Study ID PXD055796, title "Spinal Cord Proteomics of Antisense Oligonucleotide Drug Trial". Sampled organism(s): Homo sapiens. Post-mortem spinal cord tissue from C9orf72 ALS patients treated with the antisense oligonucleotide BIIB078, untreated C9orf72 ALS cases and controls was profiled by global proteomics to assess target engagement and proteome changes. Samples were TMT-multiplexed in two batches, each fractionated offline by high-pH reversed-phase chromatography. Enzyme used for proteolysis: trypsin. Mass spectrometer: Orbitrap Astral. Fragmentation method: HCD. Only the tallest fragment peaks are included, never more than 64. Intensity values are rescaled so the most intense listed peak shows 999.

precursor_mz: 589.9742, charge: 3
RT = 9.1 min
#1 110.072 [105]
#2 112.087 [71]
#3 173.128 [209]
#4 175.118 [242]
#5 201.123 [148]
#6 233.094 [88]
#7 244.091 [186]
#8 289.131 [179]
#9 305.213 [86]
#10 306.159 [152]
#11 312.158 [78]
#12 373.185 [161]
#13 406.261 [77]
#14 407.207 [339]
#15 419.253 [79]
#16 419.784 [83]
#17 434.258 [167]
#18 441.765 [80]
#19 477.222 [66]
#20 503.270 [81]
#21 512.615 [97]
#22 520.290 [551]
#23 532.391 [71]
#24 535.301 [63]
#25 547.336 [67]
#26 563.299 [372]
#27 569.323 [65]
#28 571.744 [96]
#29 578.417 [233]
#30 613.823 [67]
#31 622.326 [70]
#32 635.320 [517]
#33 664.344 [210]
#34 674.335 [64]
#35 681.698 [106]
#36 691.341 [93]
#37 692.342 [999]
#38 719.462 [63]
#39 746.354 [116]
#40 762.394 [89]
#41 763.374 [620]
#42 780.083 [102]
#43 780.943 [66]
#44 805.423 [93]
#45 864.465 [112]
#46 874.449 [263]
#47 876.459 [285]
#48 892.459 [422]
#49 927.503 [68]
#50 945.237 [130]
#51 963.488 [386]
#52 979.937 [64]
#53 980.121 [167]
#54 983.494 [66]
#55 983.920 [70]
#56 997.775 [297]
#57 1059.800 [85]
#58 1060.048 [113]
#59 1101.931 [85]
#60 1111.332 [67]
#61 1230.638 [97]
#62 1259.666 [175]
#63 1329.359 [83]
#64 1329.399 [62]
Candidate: [TMTpro]-EEELSLQDITMR (0.99)
PTMs: a TMTpro tag on the N-terminus
Precursor mass error: -2.1 ppm
Backbone bonds with an ion: 11 of 11
From protein: Actin-binding protein WASF1 (WASF1, Q92558)
Measured neutral mass: 1766.901 Da
Stretches of unproven order: none
Interpreted peaks: 112.087 Imm-R-NH3, 173.128 internal-LS-CO, 175.118 y1, 201.123 internal-LS, 233.094 internal-TM, 244.091 internal-QD, 289.131 y2-NH3, 305.213 intact tag, 306.159 y2, 373.185 y6-H2O^2, 406.261 a1, 407.207 y3, 434.258 b1, 503.270 y4-NH3, 520.290 y4, 535.301 a2, 563.299 b2, 635.320 y5, 664.344 a3, 674.335 b3-H2O, 692.342 b3, 746.354 y6-NH3, 763.374 y6, 805.423 b4, 864.465 a5, 874.449 b5-H2O, 876.459 y7, 892.459 b5, 963.488 y8